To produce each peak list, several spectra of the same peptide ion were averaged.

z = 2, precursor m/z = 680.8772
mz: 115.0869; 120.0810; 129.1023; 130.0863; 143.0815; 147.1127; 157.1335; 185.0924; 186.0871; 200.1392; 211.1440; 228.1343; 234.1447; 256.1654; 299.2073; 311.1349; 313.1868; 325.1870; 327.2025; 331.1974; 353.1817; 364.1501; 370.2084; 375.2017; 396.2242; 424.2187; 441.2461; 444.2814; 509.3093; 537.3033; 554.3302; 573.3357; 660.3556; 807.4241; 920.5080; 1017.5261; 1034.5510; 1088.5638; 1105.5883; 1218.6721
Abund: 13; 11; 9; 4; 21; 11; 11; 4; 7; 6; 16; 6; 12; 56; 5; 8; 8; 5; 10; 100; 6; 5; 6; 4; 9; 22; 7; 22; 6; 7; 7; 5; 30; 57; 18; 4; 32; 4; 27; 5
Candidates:
1. AALANLFSELPSK (0.99)
Formula: C62H101N15O19 | Matched intensity: 92% | Taxon: Escherichia coli | Stretches of unproven order: S8-E9
Marked peaks:
147.1127  y(1)
234.1447  y(2)
331.1974  y(3)
444.2814  y(4)
660.3556  y(6)
807.4241  y(7)
920.5080  y(8)
1034.5510  y(9)
1105.5883  y(10)
1218.6721  y(11)
143.0815  b(2)
256.1654  b(3)
327.2025  b(4)
441.2461  b(5)
554.3302  b(6)
129.1023  y(1)-18
130.0863  y(1)-17
313.1868  y(3)-18
1017.5261  y(9)-17
1088.5638  y(10)-17
424.2187  b(5)-17
537.3033  b(6)-17
115.0869  a(2)
299.2073  a(4)
185.0924  internal PS
186.0871  internal AN
200.1392  internal NL-28
211.1440  internal LP
228.1343  internal NL
364.1501  internal FSE
370.2084  internal ALAN
375.2017  internal NLF
120.0810  imm. F

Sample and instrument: Organism of origin: Escherichia coli. Spectra were acquired by HCD fragmentation.